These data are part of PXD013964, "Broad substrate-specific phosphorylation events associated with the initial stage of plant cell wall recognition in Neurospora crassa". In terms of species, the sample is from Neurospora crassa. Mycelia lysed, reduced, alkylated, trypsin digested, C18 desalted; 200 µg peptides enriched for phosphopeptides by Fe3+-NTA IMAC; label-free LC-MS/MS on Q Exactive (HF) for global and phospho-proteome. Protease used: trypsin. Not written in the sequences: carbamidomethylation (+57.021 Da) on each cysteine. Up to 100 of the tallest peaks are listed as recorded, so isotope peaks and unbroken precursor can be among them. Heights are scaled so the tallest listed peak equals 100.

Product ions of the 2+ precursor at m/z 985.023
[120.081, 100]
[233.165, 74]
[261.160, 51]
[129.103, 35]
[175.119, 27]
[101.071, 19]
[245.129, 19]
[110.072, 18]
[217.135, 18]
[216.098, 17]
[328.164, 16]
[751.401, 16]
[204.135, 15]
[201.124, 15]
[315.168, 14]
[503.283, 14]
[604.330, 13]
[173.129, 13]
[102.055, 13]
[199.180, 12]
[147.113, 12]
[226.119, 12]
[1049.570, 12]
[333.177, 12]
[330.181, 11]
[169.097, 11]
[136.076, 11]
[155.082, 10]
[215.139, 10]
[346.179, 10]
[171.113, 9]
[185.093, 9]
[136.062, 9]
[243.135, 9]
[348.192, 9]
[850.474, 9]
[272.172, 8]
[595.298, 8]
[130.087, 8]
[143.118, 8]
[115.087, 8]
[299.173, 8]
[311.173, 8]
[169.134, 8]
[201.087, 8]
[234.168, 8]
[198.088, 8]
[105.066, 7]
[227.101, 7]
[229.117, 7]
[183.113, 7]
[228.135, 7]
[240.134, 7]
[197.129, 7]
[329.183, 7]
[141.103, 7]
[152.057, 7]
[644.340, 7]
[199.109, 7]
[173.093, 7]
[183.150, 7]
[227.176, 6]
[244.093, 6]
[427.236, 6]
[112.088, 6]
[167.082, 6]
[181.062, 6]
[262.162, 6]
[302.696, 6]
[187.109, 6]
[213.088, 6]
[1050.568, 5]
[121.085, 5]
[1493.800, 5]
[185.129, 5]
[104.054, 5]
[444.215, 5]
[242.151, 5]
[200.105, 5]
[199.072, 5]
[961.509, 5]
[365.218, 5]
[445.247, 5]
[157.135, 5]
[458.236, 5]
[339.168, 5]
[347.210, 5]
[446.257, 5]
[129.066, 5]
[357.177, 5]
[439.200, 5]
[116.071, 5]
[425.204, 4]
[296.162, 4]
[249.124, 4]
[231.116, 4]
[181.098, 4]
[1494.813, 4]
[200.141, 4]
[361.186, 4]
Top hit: FLSQPFTVAQVFTGIEGK 99%
Mods: none
Chemical formula: C93H141N21O26
Calculated mass: 1968.0357 Da
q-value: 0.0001
From protein: ATP synthase subunit beta, mitochondrial (atp-2, P23704)
Position in protein: 451-468
Taxon: Neurospora crassa
Measured neutral mass: 1968.031 Da
Identified fragments: 101.071 Q immonium, 102.055 E immonium, 120.081 F immonium, 121.085 F immonium isotope, 129.103 y1-H2O, 130.087 y1-NH3, 147.113 y1, 187.109 y2-NH3, 204.135 y2, 233.165 a2, 234.168 a2 isotope, 261.160 b2, 262.162 b2 isotope, 299.173 int(VAQ), 311.173 int(LSQ-H2O), 315.168 y3-H2O, 328.164 int(PFT-H2O), 329.183 int(LSQ), 330.181 b3-H2O, 333.177 y3, 346.179 int(PFT), 348.192 b3, 357.177 int(GIEG), 445.247 int(PFTV), 446.257 y4, 458.236 b4-H2O, 503.283 y5, 604.330 y6, 644.340 int(PFTVAQ), 751.401 y7, 850.474 y8, 961.509 y9-NH3, 1049.570 y10, 1050.568 y10 isotope, 1493.800 y14, 1494.813 y14 isotope